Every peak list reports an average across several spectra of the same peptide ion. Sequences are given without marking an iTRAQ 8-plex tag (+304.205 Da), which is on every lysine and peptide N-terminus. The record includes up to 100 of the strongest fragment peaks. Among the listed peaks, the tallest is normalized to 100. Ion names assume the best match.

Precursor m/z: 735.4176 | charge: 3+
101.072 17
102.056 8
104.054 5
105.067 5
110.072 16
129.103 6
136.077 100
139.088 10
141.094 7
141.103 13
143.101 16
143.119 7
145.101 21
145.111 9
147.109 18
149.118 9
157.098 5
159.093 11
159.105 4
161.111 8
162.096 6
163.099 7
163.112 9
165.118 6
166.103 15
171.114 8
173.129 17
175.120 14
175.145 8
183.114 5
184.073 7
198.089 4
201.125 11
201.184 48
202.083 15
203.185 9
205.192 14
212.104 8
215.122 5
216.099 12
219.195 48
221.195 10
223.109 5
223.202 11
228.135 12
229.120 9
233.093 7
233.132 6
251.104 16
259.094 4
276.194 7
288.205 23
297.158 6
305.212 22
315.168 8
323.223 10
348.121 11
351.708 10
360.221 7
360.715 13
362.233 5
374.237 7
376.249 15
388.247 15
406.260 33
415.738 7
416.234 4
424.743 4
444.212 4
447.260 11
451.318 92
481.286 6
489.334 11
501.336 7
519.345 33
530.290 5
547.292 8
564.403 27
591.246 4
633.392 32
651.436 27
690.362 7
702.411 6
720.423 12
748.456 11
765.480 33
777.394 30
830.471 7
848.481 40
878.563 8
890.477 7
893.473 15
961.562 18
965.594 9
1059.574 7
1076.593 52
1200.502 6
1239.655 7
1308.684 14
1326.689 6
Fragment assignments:
* 451.318 = y1
* 564.403 = y2
* 651.436 = y3
* 765.480 = y4
* 878.563 = y5
* 965.594 = y6
* 406.260 = b1
* 519.345 = b2
* 633.392 = b3
* 720.423 = b4
* 848.481 = b5
* 961.562 = b6
* 1076.593 = b7
* 1239.655 = b8
* 1326.689 = b9
* 748.456 = y4-NH3
* 374.237 = y4-H2O++
* 501.336 = b2-H2O
* 702.411 = b4-H2O
* 830.471 = b5-H2O
* 1059.574 = b7-NH3
* 1308.684 = b9-H2O
* 173.129 = internal-SL-CO
* 183.114 = internal-SL-H2O
* 184.073 = internal-NS-H2O
* 198.089 = internal-SQ-H2O
* 201.125 = internal-SL
* 202.083 = internal-NS
* 216.099 = internal-SQ
* 223.109 = internal-YS-CO
* 228.135 = internal-IN
* 229.120 = internal-LD
* 233.093 = internal-YS-H2O
* 251.104 = internal-YS
* 297.158 = internal-INS-H2O
* 315.168 = internal-INS
* 444.212 = internal-SQLD
* 101.072 = Q immonium
* 136.077 = Y immonium
* 305.212 = cleaved tag
Rank 1: TINSQLDYSLNSLK (0.99)
Calculated monoisotopic mass: 2203.2310 Da; Explained intensity: 54%; Backbone bonds with an ion: 13 of 13

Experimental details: Taxonomy: Escherichia coli. Fragmentation by HCD.